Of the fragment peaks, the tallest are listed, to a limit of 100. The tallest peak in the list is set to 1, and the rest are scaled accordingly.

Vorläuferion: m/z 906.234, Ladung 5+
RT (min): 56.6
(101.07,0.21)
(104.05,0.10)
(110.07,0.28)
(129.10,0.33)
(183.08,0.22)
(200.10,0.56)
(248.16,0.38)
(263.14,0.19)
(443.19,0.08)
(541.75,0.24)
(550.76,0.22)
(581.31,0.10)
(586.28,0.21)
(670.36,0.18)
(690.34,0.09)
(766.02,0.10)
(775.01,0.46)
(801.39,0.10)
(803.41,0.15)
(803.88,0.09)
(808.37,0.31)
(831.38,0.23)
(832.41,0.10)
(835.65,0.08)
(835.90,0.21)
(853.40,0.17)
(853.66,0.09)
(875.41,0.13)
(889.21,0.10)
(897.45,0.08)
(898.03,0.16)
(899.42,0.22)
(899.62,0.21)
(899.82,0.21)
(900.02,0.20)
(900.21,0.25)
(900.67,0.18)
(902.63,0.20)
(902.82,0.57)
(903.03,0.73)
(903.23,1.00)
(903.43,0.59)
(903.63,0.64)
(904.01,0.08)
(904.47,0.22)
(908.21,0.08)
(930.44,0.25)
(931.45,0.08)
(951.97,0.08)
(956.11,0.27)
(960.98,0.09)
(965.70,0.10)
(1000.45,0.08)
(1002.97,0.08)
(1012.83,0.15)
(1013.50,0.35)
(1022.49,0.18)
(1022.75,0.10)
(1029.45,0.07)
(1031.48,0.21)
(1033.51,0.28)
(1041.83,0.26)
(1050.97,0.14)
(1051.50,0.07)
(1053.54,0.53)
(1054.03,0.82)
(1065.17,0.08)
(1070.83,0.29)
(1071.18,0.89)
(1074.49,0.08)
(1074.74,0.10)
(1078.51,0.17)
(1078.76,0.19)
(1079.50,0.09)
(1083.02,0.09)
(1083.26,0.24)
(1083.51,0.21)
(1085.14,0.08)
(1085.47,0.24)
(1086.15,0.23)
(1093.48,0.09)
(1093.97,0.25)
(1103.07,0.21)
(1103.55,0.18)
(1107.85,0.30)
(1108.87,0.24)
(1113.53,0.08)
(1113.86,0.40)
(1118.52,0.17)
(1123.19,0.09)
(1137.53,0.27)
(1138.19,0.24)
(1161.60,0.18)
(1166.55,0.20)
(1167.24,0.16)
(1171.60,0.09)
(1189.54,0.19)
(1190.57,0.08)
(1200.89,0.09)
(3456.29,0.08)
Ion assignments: 248.16: y2 +TK, 690.34: y6, 803.41: y7 +L, 904.47: y8 +T, 1033.51: y9 +E, 1161.60: y10 +K, 581.31: y10 2+, 1053.54: y18 2+, 1103.07: y19 2+ +V, 1171.60: y20 2+ +H, 1012.83: y26 3+, 1041.83: y27 3+ +S, 1070.83: y28 3+ +S, 1113.53: y29 3+ +Q, 200.10: b2 +AQ, 443.19: b4 +QD, 670.36: b6 +KV, 801.39: b7 +M, 930.44: b8 +E, 1031.48: b9 +T, 1118.52: b10 +S, 1189.54: b11 +A, 1029.45: b19 2+, 1093.48: b20 2+ +Q, 775.01: b21 3+ +H, 1085.14: b29 3+, 129.10: y1-H2O, 951.97: y16-NH3 2+, 183.08: b2-NH3, 550.76: b10-H2O 2+, 586.28: b11-H2O 2+, 902.63: precursor-H2O 5+, 902.82: precursor-NH3 5+, 101.07: immonium Q, 104.05: immonium M, 110.07: immonium H, 903.03: precursor-NH3 5+ 13C, 903.23: precursor-NH3 5+ 13C2, 903.43: precursor-NH3 5+ 13C3, 1054.03: y18 2+ 13C, 1085.47: b29 3+ 13C
Best hit: AQQDKVMETSAQSSGDHQEQHVSVQEMQELKETLNQAETK
Confidence: 99%
Molecular formula: C184H300N56O73S2; Calculated monoisotopic mass: 4526.0926 Da; Protein match: Nucleoprotein TPR (TPR, P12270); Protein positions: 1450-1489; Protein's organism: Homo sapiens; Measured neutral mass: 4526.134 Da; Residues the ladder does not order: A1-Q2, Q3-D4, K5-V6, G15-E19, S23-E29, N35-E38, T39-K40

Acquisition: Organism: Homo sapiens. Sample conditions: extract: whole proteome; method: triplex SILAC (light/medium/heavy), basic reversed-phase fractionation, Q Exactive; silac mix: light DMSO, medium lenalidomide 1 uM, heavy lenalidomide 10 uM; fraction: 19. The sample was digested using trypsin. Fragmentation was carried out by HCD.